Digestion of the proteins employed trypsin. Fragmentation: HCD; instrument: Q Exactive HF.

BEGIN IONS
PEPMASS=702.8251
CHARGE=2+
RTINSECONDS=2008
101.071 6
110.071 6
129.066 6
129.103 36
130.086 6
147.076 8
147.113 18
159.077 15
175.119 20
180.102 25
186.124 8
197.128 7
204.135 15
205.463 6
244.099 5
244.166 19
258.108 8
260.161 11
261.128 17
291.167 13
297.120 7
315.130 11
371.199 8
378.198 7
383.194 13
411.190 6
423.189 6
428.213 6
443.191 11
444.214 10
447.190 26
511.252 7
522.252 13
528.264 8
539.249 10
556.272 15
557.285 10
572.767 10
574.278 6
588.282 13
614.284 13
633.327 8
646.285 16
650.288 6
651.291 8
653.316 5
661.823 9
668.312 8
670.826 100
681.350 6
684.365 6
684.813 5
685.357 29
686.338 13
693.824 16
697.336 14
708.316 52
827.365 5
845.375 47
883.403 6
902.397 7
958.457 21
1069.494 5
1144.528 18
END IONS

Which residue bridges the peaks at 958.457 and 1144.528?
Measured gap 186.071 versus residue mass 186.064: a match to glutamate (E) with carbamidomethylation.

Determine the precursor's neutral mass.
1403.636 Da; that is (m/z − 1.00728) times 2.

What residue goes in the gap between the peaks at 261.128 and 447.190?
The gap equals 186.062 and corresponds to glutamate (E) with carbamidomethylation, which has a residue mass of 186.064.

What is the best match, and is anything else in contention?
LM(ox)E(cam)LHGEGSSSGK - 0.90

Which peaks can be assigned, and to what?
110.071 is Imm-H, 129.103 is y1-H2O+, 130.086 is y1-NH3+, 147.113 is y1+, 186.124 is y2-H2O+, 197.128 is b2-CH4SO+, 204.135 is y2+, 261.128 is b2+, 291.167 is y3+, 378.198 is y4+, 383.194 is b3-CH4SO+, 423.189 is y9++, 447.190 is b3+, 522.252 is y6+, 572.767 is y11++, 614.284 is y12-CH4SO++, 646.285 is y12++, 651.291 is y7+, 670.826 is prec-CH4SO++, 693.824 is prec-H2O++, 697.336 is b5+, 708.316 is y8+, 827.365 is y9-H2O+, 845.375 is y9+, 883.403 is b7+, 958.457 is y10+, 1144.528 is y11+

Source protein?
Small ribosomal subunit protein eS1 (RPS3A, P61247), residues 228 to 240.

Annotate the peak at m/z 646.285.
The signal at m/z 646.285 corresponds to y12++, namely the last 12 residues (MELHGEGSSSGK), charge 2+.